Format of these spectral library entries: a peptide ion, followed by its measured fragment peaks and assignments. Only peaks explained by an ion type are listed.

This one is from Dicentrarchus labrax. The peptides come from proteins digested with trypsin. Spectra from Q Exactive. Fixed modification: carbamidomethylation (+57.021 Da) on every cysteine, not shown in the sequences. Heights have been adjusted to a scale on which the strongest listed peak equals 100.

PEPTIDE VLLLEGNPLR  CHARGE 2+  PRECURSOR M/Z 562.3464
84.045(9.3) = imm(E-H2O)
86.097(100.0) = imm(L/I)
87.056(4.0) = imm(N)
102.055(4.8) = imm(E)
175.119(9.8) = y1
183.150(3.1) = internal-PL-CO
185.165(37.4) = a2
199.181(14.7) = internal-LL-CO
211.144(2.8) = internal-PL
213.160(40.4) = b2
227.175(9.2) = internal-LL
326.244(8.6) = b3
368.229(4.7) = y3-NH3
385.256(4.4) = y3
499.300(1.9) = y4
556.319(20.7) = y5
667.355(2.2) = y6-H2O
685.363(26.6) = y6
798.447(24.3) = y7
911.529(19.4) = y8
Chance of being right: 0.99

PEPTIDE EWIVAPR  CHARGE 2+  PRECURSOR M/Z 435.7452
70.066(15.9) = imm(P)
72.082(54.2) = imm(V)
84.045(5.4) = imm(E-H2O)
86.097(100.0) = imm(L/I)
102.055(3.7) = a1
112.087(1.9) = imm(R-NH3)
158.093(2.1) = y1-NH3
159.092(2.7) = imm(W)
169.097(2.0) = internal-AP
175.119(15.2) = y1
185.165(7.6) = internal-IV-CO
213.160(3.2) = internal-IV
255.145(14.0) = y2-NH3
272.172(13.9) = y2
288.134(18.5) = a2
298.118(14.8) = b2-H2O
316.129(6.9) = b2
326.182(3.9) = y3-NH3
343.209(32.4) = y3
411.203(5.2) = b3-H2O
442.277(59.4) = y4
555.361(26.6) = y5
Chance of being right: 0.99